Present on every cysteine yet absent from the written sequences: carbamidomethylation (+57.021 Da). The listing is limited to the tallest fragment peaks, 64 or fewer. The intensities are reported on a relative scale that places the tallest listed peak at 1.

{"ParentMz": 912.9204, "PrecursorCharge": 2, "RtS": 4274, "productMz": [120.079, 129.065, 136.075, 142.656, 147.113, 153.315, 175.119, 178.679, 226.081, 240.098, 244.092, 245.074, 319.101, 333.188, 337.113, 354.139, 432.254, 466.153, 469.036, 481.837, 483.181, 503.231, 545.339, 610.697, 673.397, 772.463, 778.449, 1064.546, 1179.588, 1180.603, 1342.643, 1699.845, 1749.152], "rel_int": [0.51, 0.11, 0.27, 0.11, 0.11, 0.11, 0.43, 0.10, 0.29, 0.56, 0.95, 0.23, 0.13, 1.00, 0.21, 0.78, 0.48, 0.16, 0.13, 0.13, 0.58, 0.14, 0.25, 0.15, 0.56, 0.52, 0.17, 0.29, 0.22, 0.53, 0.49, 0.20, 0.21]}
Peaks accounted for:
mz,ion
175.119,y1
333.188,y3
432.254,y4
545.339,y5
673.397,y6
772.463,y7
1179.588,y10
1342.643,y11
240.098,b2
354.139,b3
483.181,b4
337.113,b3-NH3
466.153,b4-NH3
226.081,int(NE-H2O)
244.092,int(NE)
245.074,int(DE)
136.075,imm(Y)
Match: (-17.03)-QQNEYDEYVQLVSAR - secure, 99%
Modified residues: cyclisation to pyroglutamate on the N-terminus
Monoisotopic mass: 1823.8326 Da
Mass error: -3.5 ppm
Intensity explained: 72%
Precursor neutral mass: 1823.826 Da
Order not fixed by the main ion series: Q1-Q2, D6-Y8, S13-A14

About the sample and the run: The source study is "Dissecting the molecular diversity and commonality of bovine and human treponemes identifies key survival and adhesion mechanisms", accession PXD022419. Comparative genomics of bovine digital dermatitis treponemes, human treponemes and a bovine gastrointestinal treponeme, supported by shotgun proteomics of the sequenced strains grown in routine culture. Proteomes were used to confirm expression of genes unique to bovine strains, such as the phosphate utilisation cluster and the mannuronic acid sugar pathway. Conditions of this sample: material: cell pellet. The peptides come from proteins digested with trypsin. Acquisition instrument: Q Exactive.